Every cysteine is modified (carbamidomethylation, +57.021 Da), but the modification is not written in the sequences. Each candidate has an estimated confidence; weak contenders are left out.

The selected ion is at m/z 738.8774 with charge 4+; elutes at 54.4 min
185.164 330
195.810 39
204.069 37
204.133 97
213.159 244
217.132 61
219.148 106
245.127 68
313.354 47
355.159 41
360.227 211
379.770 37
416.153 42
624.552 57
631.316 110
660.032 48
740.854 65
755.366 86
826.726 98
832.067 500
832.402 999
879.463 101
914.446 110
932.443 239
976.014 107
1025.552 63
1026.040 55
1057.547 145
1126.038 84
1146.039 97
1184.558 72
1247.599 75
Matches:
#1 VIFVPFSNGKPAGEPIDFATGFRGEDGK (confidence 90%)
Calculated monoisotopic mass: 2951.4818 Da
Error: -0.4 ppm
Explained intensity: 70%
Backbone bonds with an ion: 7 of 27
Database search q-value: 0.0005
Observed mass: 2951.480 Da
Stretches of unproven order: V1-I2, P5-K10, P11-E14, P15-D17, F18-D26, G27-K28
Peak identities: 185.164 a2, 204.133 y2, 213.159 b2, 217.132 internal PF-CO, 245.127 internal PF, 355.159 internal PAGE, 360.227 b3, 631.316 internal PFSNGK, 755.366 y14^2+, 832.067 y24^3+, 832.402 y24^3+ iso1, 932.443 y18^2+, 1184.558 y11, 1247.599 y24^2+

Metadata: Proteins were digested with trypsin. For these measurements the instrument was Orbitrap Fusion Lumos and fragmentation was done by HCD.